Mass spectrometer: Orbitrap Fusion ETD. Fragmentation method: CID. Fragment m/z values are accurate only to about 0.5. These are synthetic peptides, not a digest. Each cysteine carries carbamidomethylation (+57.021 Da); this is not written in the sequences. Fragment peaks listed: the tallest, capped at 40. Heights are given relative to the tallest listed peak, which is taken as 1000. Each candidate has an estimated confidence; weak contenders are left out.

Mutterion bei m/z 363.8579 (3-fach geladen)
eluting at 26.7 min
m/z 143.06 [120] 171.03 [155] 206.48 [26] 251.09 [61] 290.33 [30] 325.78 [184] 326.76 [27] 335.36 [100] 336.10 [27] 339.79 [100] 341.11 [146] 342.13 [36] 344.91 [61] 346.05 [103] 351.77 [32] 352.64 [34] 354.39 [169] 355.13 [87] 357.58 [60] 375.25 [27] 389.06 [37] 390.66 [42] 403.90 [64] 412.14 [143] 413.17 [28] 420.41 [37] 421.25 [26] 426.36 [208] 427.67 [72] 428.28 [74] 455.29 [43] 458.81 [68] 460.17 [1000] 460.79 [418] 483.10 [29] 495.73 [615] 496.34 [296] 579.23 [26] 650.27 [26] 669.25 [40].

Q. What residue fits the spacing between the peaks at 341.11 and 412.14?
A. Gap 71.03: alanine (A), residue mass 71.04.

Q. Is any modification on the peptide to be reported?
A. None.

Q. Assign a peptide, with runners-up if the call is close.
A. {"VALHWAAGAGH": "confident"}

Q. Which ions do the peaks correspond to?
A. 460.17 = y9^2 | 495.73 = y10^2 | 171.03 = b2 | 341.11 = y4 | 412.14 = y5 | 339.79 = b6^2 | 335.36 = y7^2 | 669.25 = y7 | 483.10 = y6 | 413.17 = y5 13C | 375.25 = b7^2 | 206.48 = y5^2

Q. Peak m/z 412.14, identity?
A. The signal at m/z 412.14 corresponds to y5, namely the last 5 residues (AGAGH), charge 1+.